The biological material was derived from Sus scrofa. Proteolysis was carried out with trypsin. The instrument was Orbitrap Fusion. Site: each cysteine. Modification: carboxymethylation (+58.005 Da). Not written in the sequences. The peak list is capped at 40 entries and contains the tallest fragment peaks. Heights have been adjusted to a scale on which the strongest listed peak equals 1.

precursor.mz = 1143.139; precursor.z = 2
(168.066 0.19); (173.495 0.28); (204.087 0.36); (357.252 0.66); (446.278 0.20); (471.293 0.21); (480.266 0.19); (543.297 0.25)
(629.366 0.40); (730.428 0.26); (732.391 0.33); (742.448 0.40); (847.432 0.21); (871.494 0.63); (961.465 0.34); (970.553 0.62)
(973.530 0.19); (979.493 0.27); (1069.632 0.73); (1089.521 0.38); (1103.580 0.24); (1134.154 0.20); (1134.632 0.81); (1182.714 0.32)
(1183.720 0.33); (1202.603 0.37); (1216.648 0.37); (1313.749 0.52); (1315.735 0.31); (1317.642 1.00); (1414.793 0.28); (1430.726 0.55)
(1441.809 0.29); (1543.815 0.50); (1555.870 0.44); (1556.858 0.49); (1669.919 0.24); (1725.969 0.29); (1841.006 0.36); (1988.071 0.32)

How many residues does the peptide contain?
21 amino acid residues.

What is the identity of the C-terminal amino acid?
K, lysine.

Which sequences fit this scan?
1) KAVFNGLNQMIVVELGTNPLK (near certain)

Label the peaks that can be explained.
parent-NH3++ at 1134.63, y10 at 1069.63, y3 at 357.25, y8 at 871.49, y9 at 970.55, y12 at 1313.75, y14 at 1555.87, y7 at 742.45, y6 at 629.37, b11 at 1216.65, y11 13C at 1183.72, y11 at 1182.71, b12 at 1315.74, y16 at 1725.97, y13 at 1441.81, b13 at 1414.79, b7 at 730.43, b5-NH3 at 543.30, b10 at 1103.58, y4 at 471.29, b4 at 446.28